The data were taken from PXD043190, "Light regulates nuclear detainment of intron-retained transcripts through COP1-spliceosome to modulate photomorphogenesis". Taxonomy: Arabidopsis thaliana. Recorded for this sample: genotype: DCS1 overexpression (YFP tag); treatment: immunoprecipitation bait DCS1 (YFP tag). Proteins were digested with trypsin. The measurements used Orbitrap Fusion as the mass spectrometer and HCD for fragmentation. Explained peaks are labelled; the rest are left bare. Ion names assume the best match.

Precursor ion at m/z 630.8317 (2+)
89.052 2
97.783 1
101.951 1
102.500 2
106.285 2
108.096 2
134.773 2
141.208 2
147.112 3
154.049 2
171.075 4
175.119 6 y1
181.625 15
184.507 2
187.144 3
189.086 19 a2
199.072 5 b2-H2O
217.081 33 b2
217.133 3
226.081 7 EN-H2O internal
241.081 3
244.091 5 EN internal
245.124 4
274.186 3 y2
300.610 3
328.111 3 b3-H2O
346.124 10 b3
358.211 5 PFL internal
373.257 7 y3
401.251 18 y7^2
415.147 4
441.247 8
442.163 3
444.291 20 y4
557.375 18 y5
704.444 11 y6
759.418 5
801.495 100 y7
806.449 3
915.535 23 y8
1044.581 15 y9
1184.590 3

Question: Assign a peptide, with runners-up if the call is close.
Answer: SEENPFLAVVR
Confidence: very high

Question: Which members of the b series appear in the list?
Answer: b2 and b3.

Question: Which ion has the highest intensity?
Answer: The peak at m/z 801.495 is the ion y7, which here means the last 7 residues (PFLAVVR), charge 1+.